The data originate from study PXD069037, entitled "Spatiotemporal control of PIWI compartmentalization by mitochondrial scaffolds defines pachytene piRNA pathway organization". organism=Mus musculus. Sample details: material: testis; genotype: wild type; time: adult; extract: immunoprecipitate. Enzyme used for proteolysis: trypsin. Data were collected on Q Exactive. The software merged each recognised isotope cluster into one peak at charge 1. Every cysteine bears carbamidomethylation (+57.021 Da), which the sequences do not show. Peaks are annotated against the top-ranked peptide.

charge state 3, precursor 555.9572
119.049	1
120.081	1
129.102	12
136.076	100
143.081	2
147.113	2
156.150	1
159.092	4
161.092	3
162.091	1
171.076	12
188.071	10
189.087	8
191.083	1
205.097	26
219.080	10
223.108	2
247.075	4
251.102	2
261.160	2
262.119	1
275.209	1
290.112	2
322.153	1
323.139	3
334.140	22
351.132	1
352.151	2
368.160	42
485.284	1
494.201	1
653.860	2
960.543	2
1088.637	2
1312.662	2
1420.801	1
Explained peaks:
mz,ion
147.11,y1 +K
275.21,y2 +K
960.54,y8
1088.64,y9 +K
653.86,y11^2+ +SM
247.08,b2 +DM
129.10,y1-H2O
219.08,a2
Matches:
1. DMLSMKEDINTLKK (prob. 0.90)
PTMs: none
Chemical formula: C70H124N18O24S2
Calculated monoisotopic mass: 1664.8477 Da
Precursor error: +1.2 ppm
Cleavages seen: 6 of 13
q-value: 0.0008
Protein: Coiled-coil domain-containing protein 54 (Ccdc54, Q9DAL3)
Protein positions: 125-138